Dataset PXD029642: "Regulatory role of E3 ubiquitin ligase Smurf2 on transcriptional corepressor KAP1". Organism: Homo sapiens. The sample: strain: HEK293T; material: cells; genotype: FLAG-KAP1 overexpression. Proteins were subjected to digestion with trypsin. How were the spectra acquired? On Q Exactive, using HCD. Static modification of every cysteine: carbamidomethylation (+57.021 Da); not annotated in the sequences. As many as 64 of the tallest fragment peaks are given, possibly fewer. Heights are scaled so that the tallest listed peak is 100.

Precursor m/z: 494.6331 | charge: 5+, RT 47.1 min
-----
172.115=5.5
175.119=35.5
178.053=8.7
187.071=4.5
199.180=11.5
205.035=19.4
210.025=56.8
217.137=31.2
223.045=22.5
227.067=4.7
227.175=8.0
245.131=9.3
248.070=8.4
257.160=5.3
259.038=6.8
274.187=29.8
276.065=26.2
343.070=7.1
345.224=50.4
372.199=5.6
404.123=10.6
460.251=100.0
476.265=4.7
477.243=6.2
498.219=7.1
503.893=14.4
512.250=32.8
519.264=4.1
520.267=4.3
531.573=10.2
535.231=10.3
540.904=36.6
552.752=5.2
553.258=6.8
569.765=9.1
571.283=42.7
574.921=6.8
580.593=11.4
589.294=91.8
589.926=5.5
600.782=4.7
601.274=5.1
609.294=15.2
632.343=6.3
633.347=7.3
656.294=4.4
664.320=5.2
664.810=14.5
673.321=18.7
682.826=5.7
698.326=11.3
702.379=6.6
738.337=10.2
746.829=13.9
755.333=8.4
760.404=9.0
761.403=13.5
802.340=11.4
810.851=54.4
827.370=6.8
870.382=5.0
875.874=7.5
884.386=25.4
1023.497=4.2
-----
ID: DCQLNAHKD(-h2o)HQYQFLEDAVR, probability 0.75 / something unlisted, probability 0.25
Measured neutral mass: 2468.129 Da
Peak annotations: 175.119 (y1); 274.187 (y2); 345.224 (y3); 460.251 (y4); 589.294 (y5); 702.379 (y6); 276.065 (b2); 404.123 (b3); 746.829 (b12^2+); 498.219 (b12^3+); 810.851 (b13^2+); 540.904 (b13^3+); 884.386 (b14^2+); 589.926 (b14^3+); 257.160 (y2-NH3); 571.283 (y5-H2O); 802.340 (b13-NH3^2+); 875.874 (b14-NH3^2+); 248.070 (a2); 187.071 (internal-DA)